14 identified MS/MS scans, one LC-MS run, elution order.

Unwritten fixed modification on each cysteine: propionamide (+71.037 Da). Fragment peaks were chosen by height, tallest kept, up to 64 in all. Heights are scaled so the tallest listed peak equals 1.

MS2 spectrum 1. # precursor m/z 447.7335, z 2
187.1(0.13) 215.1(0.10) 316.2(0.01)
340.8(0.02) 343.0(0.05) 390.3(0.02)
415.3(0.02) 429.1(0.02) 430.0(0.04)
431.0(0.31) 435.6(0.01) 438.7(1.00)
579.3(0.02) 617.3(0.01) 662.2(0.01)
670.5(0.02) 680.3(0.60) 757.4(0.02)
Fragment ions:
579.3	y5+
680.3	y6+ +T
215.1	b2+ +TL
316.2	b3+ +T
617.3	b6+ +ETA
187.1	a2+
438.7	precursor-H2O++
Suggested sequence: TLTETAMK (prob. 90%)

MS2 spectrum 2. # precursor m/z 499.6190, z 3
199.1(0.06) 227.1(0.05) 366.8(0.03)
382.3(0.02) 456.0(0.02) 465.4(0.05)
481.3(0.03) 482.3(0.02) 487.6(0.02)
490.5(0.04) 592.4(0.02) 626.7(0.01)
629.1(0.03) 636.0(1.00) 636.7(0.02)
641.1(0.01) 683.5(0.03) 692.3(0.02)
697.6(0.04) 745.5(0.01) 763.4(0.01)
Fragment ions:
592.4	y10++
636.0	y11++ +S
692.3	y12++ +I
227.1	b2+ +LI
683.5	y12-H2O++
481.3	b5-H2O+
199.1	a2+
Suggested sequence: LISGKPQEQEVLR (prob. 90%)

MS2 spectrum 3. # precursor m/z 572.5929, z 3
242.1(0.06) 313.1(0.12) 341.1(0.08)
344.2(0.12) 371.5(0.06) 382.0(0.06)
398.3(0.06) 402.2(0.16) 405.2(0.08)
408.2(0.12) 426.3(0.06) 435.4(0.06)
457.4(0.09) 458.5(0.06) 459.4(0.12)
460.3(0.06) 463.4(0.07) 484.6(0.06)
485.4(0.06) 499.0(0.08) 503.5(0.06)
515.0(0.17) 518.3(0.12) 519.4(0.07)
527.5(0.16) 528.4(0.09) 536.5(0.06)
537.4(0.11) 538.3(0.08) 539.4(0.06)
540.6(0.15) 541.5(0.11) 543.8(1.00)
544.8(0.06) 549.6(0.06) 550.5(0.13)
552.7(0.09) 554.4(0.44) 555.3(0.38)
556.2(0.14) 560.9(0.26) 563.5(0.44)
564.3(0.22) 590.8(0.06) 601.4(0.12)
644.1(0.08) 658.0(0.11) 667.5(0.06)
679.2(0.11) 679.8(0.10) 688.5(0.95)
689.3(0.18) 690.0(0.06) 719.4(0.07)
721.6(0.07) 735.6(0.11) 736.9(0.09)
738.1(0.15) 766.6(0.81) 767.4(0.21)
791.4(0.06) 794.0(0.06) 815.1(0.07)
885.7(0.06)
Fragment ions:
402.2	y4+
667.5	y6+ +QH
463.4	y8++ +EE
601.4	y10++ +FE
688.5	y11++ +C
459.4	y11+++
738.1	y12++ +V
766.6	y13++ +G
815.1	y14++ +P
543.8	y14+++
242.1	b3+ +SPG
341.1	b4+ +V
791.4	b7+ +CFE
658.0	b11++
Suggested sequence: SPGVCFEEEQHPTGK (prob. 99%)

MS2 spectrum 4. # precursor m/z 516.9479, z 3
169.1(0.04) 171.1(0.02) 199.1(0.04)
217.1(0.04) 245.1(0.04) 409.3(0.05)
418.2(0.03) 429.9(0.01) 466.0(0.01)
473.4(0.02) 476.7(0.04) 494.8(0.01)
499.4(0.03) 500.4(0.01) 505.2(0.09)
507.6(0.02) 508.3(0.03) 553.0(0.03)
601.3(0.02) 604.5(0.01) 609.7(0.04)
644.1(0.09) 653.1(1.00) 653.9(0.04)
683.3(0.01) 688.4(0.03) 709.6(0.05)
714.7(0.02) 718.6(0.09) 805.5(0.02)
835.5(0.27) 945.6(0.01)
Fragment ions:
505.2	y5+
553.0	y11++
609.7	y12++ +L
653.1	y13++ +S
718.6	y14++ +M
245.1	b2+ +LM
644.1	y13-H2O++
217.1	a2+
Suggested sequence: LMSLEKGDAVTSVAK (prob. 90%)

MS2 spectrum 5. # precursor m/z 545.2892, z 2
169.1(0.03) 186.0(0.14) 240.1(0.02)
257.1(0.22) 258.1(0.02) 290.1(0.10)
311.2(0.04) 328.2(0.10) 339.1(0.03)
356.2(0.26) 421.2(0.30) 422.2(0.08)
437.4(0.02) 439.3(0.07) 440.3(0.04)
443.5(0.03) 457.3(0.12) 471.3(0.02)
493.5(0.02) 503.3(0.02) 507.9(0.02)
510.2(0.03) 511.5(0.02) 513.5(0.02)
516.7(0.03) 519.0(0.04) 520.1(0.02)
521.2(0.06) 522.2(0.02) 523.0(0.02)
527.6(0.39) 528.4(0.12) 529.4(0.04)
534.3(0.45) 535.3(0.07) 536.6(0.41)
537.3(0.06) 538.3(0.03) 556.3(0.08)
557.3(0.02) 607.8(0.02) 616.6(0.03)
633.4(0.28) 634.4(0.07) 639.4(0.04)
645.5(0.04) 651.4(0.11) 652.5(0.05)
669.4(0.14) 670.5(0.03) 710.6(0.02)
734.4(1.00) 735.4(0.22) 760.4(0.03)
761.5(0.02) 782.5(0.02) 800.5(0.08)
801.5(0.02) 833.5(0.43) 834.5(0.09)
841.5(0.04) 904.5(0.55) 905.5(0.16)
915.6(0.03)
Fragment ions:
290.1	y2+ +DR
421.2	y3+ +M
534.3	y4+ +L
633.4	y5+ +V
734.4	y6+ +T
833.5	y7+ +V
904.5	y8+ +A
186.0	b2+ +GQ
257.1	b3+ +A
356.2	b4+ +V
457.3	b5+ +T
556.3	b6+ +V
669.4	b7+ +L
800.5	b8+ +M
915.6	b9+ +D
169.1	b2-NH3+
240.1	b3-NH3+
339.1	b4-NH3+
439.3	b5-H2O+
651.4	b7-H2O+
782.5	b8-H2O+
328.2	a4+
536.6	precursor-H2O++
422.2	y3+ 13C
535.3	y4+ 13C
557.3	b6+ 13C
634.4	y5+ 13C
670.5	b7+ 13C
735.4	y6+ 13C
801.5	b8+ 13C
834.5	y7+ 13C
905.5	y8+ 13C
Suggested sequence: GQAVTVLMDR (prob. 99%)

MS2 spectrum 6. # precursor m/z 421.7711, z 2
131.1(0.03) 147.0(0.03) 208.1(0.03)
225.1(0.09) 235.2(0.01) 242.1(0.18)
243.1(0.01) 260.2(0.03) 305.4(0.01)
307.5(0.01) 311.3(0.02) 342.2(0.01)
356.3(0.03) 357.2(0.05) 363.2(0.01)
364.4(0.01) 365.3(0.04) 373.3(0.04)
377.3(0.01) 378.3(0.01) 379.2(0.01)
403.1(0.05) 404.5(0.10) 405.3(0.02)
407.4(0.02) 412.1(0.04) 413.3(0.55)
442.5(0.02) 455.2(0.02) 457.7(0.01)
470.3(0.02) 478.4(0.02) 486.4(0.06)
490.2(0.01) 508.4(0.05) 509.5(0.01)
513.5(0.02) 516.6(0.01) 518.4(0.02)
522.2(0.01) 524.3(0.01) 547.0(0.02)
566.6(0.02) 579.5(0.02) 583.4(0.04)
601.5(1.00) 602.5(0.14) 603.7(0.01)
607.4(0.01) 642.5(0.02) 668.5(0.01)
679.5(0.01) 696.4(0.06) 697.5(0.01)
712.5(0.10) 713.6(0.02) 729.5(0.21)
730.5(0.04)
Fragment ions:
147.0	y1+ +K
260.2	y2+ +I
373.3	y3+ +L
486.4	y4+ +I
601.5	y5+ +D
729.5	y6+ +Q
365.3	y6++
242.1	b2+ +LQ
357.2	b3+ +D
470.3	b4+ +I
696.4	b6+ +LI
712.5	y6-NH3+
225.1	b2-NH3+
602.5	y5+ 13C
697.5	b6+ 13C
713.6	y6-NH3+ 13C
730.5	y6+ 13C
Suggested sequence: LQDILIK (prob. 99%)

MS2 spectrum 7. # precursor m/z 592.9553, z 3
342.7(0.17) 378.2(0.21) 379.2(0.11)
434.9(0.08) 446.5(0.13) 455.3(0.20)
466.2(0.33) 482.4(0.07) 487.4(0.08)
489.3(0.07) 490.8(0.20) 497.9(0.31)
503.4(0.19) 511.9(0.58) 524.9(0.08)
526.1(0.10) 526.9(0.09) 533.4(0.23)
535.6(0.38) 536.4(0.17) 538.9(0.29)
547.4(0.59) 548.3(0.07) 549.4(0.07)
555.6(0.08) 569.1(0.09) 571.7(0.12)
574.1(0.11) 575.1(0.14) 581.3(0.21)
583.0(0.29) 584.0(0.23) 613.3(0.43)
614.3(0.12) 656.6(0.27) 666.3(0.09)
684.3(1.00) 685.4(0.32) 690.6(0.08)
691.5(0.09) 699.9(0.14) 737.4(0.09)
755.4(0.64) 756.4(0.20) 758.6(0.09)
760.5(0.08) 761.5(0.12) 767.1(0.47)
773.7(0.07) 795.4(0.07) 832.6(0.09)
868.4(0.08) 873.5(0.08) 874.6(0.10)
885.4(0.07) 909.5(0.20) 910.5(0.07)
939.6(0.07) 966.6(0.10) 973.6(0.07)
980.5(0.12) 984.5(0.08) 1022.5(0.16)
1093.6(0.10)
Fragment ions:
379.2	y3+ +FGR
466.2	y4+ +S
613.3	y5+ +M(+15.99)
684.3	y6+ +A
342.7	y6++
755.4	y7+ +A
378.2	y7++
868.4	y8+ +I
434.9	y8++
767.1	y14++
832.6	y15++ +M
555.6	y15+++
795.4	b7+
909.5	b8+ +N
455.3	b8++
1022.5	b9+ +I
1093.6	b10+ +A
547.4	b10++
583.0	b11++ +A
656.6	b12++ +M(+15.99)
699.9	b13++ +S
773.7	b14++ +F
666.3	y6-H2O+
737.4	y7-H2O+
511.9	b9++ or y14+++
614.3	y5+ 13C
685.4	y6+ 13C
756.4	y7+ 13C
910.5	b8+ 13C
Suggested sequence: LMGEHNINIAAM(+15.99)SFGR (prob. 99%)

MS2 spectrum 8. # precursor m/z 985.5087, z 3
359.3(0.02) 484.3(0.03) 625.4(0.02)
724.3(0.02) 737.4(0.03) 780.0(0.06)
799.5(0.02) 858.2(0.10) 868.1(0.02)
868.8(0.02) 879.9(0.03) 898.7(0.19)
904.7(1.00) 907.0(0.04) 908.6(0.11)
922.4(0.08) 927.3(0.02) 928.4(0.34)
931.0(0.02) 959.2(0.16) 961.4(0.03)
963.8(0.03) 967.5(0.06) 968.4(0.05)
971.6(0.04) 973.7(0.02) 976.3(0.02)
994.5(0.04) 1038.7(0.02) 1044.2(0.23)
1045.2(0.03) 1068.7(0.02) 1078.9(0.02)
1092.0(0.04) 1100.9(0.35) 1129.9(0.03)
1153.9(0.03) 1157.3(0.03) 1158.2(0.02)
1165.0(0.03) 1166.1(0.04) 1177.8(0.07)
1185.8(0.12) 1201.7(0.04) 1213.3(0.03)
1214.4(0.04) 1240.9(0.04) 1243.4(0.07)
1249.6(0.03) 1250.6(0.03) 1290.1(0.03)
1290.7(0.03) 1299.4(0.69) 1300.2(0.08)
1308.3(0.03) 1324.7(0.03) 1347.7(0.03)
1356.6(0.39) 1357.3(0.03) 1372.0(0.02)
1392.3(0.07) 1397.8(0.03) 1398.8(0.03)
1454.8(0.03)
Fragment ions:
799.5	y8+
971.6	y10+ +GD
780.0	y15++
858.2	y16++ +R
908.6	y17++ +T
959.2	y18++ +T
994.5	y19++ +A
1044.2	y20++ +V
1100.9	y21++ +I
1157.3	y22++ +I
1185.8	y23++ +G
1243.4	y24++ +D
904.7	y26+++ +PE
928.4	y27+++ +A
967.5	b10+
1038.7	b11+ +A
1249.6	b25++
1299.4	b26++ +V
898.7	y26-H2O+++
922.4	y27-H2O+++
737.4	b8-H2O+
1356.6	y26++ or b27++
Suggested sequence: TAAPEDGIIVATTRPETM(+15.99)LGDTAVAVNPK (prob. 99%)

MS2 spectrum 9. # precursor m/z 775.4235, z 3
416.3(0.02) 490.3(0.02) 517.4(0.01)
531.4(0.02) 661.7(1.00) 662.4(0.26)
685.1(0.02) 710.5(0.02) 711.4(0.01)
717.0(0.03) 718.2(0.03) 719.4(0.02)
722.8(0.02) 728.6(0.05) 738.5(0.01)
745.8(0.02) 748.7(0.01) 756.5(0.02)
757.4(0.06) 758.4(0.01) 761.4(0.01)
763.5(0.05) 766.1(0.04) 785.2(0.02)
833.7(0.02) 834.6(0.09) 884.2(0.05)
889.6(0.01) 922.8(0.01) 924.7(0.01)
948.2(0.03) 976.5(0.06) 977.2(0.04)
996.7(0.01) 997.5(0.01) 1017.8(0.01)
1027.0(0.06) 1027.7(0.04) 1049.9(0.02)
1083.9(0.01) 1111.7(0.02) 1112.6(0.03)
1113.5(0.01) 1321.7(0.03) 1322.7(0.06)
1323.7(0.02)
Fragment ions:
834.6	y16++
884.2	y17++ +V
948.2	y18++ +Q
976.5	y19++ +G
1027.0	y20++ +T
722.8	y21+++ +L
Suggested sequence: ASLTGQVVLSTLHTNDAVGAITR (prob. 90%)

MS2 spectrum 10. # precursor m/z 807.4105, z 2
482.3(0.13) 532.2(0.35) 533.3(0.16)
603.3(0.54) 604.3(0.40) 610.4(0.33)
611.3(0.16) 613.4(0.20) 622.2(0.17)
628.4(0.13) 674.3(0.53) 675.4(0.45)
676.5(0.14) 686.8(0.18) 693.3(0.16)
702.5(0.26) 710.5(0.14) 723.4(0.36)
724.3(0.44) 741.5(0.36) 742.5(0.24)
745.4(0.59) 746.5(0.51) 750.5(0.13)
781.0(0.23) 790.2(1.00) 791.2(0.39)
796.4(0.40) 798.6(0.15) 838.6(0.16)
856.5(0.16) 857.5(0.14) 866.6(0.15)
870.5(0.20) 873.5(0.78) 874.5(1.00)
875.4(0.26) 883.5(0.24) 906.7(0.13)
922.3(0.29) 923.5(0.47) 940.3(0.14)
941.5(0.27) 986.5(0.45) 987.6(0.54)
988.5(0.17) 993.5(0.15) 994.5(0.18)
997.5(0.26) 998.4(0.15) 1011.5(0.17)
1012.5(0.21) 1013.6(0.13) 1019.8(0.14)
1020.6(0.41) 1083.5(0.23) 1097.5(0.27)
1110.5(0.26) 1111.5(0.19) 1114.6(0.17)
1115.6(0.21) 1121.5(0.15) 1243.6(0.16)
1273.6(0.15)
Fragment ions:
532.2	y4+
603.3	y5+ +A
674.3	y6+ +A
745.4	y7+ +A
873.5	y8+ +Q
986.5	y9+ +I
1114.6	y10+ +Q
628.4	b5+
741.5	b6+ +I
940.3	b8+ +QA
1011.5	b9+ +A
1097.5	y10-NH3+
482.3	b4-H2O+
610.4	b5-H2O+
723.4	b6-H2O+
724.3	b6-NH3+
923.5	b8-NH3+
993.5	b9-H2O+
994.5	b9-NH3+
798.6	precursor-H2O++
533.3	y4+ 13C
Suggested sequence: ELEQQIQAAADELR (prob. 99%)

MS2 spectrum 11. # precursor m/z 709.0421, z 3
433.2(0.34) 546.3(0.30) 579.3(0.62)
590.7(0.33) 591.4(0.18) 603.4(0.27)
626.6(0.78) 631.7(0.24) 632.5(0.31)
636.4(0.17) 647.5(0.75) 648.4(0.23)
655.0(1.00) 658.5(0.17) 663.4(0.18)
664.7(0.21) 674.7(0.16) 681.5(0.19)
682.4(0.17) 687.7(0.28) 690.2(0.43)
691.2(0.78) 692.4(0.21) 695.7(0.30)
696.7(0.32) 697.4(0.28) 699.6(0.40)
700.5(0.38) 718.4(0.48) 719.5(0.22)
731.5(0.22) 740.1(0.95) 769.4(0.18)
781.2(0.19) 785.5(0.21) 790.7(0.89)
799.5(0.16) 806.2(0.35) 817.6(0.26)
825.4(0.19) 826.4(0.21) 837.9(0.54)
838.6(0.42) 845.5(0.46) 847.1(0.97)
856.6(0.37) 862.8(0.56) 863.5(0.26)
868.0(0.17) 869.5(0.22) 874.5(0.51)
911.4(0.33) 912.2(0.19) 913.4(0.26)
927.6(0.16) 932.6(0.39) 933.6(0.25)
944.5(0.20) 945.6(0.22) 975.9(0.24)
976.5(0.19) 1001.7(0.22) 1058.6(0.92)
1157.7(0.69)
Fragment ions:
433.2	y3+ +EER
546.3	y4+ +L
647.5	y5+ +T
718.4	y6+ +A
817.6	y7+ +V
874.5	y8+ +G
945.6	y9+ +A
1058.6	y10+ +L
913.4	y17++
590.7	b11++
626.6	b12++ +A
655.0	b13++ +G
740.1	b15++ +VA
790.7	b16++ +T
847.1	b17++ +L
911.4	b18++ +E
636.4	b6-H2O+
648.4	y5+ 13C
719.5	y6+ 13C
Suggested sequence: DIAPEQGKDILAGVATLEER (prob. 99%)

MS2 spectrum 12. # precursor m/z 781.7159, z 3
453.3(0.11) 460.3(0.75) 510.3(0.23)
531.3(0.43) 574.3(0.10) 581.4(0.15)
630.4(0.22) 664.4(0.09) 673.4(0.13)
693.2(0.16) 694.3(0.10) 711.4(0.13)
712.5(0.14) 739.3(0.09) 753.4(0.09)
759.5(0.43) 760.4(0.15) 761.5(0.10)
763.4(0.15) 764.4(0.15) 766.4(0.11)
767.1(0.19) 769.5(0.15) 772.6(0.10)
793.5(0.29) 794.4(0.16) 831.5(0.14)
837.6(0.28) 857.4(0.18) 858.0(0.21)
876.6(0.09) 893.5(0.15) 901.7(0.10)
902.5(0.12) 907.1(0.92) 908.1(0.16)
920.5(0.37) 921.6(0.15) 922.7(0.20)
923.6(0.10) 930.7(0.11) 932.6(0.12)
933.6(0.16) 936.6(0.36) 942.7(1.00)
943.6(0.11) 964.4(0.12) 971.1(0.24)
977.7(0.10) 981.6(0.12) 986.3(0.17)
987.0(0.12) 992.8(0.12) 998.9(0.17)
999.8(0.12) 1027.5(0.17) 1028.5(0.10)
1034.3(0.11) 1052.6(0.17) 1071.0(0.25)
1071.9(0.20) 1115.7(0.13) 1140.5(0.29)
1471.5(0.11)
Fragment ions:
460.3	y4+
531.3	y5+ +A
630.4	y6+ +V
759.5	y7+ +E
712.5	y13++
936.6	y17++
920.5	b9+
1140.5	b11+ +GY
857.4	b16++
907.1	b17++ +V
942.7	b18++ +A
971.1	b19++ +G
1027.5	b20++ +L
902.5	b9-H2O+
933.6	b18-H2O++
760.4	y7+ 13C
921.6	b9+ 13C
Suggested sequence: ASSLIGDLYGYSEDIEVAGLDR (prob. 99%)

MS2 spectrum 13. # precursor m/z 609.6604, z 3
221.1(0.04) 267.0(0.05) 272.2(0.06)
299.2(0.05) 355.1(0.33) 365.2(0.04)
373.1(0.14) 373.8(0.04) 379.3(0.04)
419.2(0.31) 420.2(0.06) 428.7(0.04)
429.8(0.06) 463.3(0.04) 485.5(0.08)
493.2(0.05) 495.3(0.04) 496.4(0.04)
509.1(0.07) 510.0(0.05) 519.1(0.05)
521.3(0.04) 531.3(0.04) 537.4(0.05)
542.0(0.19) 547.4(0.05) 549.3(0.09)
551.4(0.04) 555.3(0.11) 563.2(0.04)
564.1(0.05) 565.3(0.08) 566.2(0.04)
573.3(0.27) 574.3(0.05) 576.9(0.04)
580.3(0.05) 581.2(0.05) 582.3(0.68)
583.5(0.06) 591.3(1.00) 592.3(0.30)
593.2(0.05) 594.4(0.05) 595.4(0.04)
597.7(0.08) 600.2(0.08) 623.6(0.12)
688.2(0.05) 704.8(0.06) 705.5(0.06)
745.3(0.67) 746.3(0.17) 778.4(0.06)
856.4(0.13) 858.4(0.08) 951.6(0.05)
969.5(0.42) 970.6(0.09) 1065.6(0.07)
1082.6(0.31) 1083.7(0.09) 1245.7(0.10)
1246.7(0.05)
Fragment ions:
419.2	y3+ +FPR
582.3	y4+ +Y
745.3	y5+ +Y
373.1	y5++
858.4	y6+ +L
429.8	y6++
856.4	b8+
428.7	b8++
969.5	b9+ +L
485.5	b9++
1082.6	b10+ +L
542.0	b10++
1245.7	b11+ +Y
623.6	b11++
704.8	b12++ +Y
565.3	y4-NH3+
1065.6	b10-NH3+
420.2	y3+ 13C
583.5	y4+ 13C
746.3	y5+ 13C
970.6	b9+ 13C
1083.7	b10+ 13C
1246.7	b11+ 13C
Suggested sequence: TGINLLEDLLYYFPR (prob. 90%)

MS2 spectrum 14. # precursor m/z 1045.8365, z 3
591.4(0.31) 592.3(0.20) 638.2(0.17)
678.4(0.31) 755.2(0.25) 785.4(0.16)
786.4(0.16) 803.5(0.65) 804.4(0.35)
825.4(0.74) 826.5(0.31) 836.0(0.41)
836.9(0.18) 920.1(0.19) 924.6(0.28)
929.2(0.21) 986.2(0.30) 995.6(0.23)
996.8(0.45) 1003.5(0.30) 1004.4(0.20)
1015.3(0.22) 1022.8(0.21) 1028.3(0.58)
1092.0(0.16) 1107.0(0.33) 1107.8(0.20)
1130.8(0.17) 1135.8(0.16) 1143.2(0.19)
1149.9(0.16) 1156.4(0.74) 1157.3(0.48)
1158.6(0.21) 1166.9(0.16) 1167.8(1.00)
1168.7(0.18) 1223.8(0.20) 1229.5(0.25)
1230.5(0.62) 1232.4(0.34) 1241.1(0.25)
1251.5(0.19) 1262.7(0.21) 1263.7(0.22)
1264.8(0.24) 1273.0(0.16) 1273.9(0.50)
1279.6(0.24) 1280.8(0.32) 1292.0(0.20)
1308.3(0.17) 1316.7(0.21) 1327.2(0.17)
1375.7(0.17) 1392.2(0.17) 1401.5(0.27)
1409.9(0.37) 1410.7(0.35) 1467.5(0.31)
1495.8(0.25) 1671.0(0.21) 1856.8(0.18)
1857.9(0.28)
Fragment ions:
591.4	y5+
678.4	y6+ +S
825.4	y7+ +F
924.6	y8+ +V
995.6	y9+ +A
1279.6	y13+
1003.5	y19++
803.5	b7+
836.0	b15++
1856.8	b16+ +W
929.2	b16++
986.2	b18++ +GG
1156.4	b22++
1273.0	b24++ +FS
1316.7	b25++ +S
1409.9	b26++ +W
1262.7	y13-NH3+
785.4	b7-H2O+
786.4	b7-NH3+
920.1	b16-H2O++
804.4	b7+ 13C
826.5	y7+ 13C
Suggested sequence: EVLGQEFPDDPMAQLWGGIGAVFSSWNGK (prob. 90%)

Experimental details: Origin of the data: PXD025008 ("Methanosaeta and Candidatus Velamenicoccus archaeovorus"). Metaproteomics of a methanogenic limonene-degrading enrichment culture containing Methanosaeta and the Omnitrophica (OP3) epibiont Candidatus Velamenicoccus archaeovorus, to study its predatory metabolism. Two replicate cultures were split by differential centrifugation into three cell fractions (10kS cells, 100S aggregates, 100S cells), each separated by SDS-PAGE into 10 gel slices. Recorded for this sample: run type: fraction series; organism: Methanosaeta and Candidatus Velamenicoccus archaeovorus (enrichment culture); material: cells; medium: methanogenic medium with limonene as carbon source; extract: 10 000 S pellet (10kS cells); fraction: gel slice 02. The digesting enzyme was trypsin. Acquisition details: instrument LTQ Orbitrap Velos, fragmentation CID. Fragment m/z values are accurate only to about 0.5.